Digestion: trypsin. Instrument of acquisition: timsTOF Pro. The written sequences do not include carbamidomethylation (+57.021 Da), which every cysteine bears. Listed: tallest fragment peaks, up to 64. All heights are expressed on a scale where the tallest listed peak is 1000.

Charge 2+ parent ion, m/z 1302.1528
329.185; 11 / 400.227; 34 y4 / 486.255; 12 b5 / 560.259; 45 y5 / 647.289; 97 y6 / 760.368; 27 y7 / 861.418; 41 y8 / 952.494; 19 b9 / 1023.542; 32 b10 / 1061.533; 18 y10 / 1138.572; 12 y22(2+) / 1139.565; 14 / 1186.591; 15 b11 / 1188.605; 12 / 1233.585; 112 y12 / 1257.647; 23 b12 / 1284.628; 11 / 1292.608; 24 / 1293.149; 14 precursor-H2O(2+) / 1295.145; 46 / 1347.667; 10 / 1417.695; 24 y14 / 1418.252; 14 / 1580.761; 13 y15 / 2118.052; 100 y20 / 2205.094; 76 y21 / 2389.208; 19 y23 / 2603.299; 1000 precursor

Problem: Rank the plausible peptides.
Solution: {"DVIASPLQQAYAIGDTVTLSCPAGR": 0.99}

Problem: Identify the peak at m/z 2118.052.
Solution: The peak at m/z 2118.052 belongs to y20, i.e. the last 20 residues (PLQQAYAIGDTVTLSCPAGR), charge 1+.

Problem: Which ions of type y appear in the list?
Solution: y4, y5, y6, y7, y8, y10, y12, y14, y15, y20, y21, y22 and y23.

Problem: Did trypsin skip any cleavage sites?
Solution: Count: 0.